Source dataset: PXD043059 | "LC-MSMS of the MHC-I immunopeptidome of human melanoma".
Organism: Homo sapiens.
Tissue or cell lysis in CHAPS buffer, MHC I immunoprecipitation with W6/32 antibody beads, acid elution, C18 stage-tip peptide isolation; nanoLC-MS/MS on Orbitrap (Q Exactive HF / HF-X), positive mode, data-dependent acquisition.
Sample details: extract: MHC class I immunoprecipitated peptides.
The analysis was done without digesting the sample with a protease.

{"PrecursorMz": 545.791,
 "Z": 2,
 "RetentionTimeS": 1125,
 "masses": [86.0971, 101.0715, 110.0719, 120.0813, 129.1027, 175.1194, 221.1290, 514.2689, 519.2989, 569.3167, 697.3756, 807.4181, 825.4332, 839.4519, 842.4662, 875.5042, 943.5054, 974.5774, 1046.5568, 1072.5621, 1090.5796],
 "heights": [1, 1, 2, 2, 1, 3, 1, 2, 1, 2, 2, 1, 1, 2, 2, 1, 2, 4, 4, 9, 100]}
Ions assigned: 175.1194 is y1+ | 842.4662 is y7+ | 943.5054 is y8+ | 569.3167 is y5-NH3+ | 697.3756 is y6-NH3+ | 825.4332 is y7-NH3+ | 221.1290 is a2+ | 1090.5796 is precursor+ | 101.0715 is Q immonium | 120.0813 is F immonium
Sequence: FTQQGPRTR
P(correct): 90%
Formula: C46H75N17O14
Calculated monoisotopic mass: 1089.5679 Da
Cleavages seen: 3 of 8
Protein match: Tropomodulin-3 (TMOD3, Q9NYL9)